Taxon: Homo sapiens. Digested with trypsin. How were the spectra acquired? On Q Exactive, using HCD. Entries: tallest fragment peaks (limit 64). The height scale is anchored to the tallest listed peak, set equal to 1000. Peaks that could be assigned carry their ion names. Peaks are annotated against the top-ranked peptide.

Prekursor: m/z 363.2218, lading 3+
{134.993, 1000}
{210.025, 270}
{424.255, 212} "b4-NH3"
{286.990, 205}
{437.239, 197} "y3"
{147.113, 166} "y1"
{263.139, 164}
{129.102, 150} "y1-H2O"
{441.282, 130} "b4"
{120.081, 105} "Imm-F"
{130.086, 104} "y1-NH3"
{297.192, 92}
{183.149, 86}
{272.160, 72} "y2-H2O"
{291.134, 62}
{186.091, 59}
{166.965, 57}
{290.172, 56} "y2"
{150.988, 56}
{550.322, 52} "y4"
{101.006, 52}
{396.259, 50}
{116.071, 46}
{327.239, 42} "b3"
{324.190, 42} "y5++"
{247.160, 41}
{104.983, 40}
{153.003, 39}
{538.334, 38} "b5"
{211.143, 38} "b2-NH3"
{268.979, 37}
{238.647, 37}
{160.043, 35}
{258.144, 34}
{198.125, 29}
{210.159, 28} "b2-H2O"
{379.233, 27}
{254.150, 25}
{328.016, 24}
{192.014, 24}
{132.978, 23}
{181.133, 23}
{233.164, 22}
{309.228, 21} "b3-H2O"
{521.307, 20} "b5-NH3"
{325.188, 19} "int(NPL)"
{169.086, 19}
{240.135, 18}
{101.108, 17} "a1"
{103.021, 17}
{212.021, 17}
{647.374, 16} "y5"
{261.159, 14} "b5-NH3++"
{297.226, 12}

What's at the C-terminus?
K (lysine).

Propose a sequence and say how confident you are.
KVVNPLFE(+14.02)K (0.90)

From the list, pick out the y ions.
y1, y2, y3, y4 and y5.

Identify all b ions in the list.
b3, b4 and b5.